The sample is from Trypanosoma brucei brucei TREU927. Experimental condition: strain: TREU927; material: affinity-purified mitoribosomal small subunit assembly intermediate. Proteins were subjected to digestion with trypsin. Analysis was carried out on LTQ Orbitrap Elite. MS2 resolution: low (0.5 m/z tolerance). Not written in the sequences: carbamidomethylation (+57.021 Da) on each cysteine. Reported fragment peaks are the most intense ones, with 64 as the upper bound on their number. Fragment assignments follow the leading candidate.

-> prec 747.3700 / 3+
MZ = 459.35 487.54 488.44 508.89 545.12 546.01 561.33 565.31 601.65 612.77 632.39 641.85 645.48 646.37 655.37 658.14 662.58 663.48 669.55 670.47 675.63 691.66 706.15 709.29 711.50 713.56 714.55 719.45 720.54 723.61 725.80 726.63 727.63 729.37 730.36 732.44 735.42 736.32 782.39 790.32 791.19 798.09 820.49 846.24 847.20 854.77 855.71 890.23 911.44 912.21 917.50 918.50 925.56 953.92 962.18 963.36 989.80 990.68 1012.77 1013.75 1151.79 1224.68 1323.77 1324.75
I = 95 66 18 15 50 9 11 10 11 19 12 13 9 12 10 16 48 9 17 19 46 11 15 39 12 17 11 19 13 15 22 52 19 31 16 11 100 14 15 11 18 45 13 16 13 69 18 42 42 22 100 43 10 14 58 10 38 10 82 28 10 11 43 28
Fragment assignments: y5 561.33; y6 +A 632.39; y7 +S 719.45; y8 +T 820.49; y9 +P 917.50; y9++ 459.35; y10++ +V 508.89; y12++ +GE 601.65; y13++ +H 670.47; y14++ +A 706.15; y16++ +IA 798.09; y17++ +L 854.77; y18++ +A 890.23; y19++ +Q 953.92; y20++ +A 989.80; b6 646.37; b12 1224.68; b12++ 612.77; b13 +V 1323.77; b13++ 662.58; y9 isotope 918.50; b13 isotope 1324.75
Hits: {"FDAQALIAAHGEVPTSAEGEAR": "very strong"}
Modified residues: none; Chemical formula: C96H150N28O34; Theoretical neutral mass: 2239.0869 Da; Mass error: +0.6 ppm; Cleavages seen: 14 of 21; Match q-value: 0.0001; Neutral mass: 2239.088 Da